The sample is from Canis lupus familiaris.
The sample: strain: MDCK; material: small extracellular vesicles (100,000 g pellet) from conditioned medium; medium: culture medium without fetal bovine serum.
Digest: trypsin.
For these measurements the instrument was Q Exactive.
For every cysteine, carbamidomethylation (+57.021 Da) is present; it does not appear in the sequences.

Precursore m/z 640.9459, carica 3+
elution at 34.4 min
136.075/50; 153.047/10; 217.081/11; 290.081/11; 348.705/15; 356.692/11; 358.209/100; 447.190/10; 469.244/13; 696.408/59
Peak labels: 358.209 is y4, 696.408 is y7, 136.075 is immonium Y, 348.705 is y7^2+, 469.244 is y5-NH3, 290.081 is b2, 217.081 is internal ES, 447.190 is internal PGYE
Top hit: CESCAPGYEGNPIQPGGK
P(correct): 60%
Alternatives: nothing close
Neutral mass: 1919.816 Da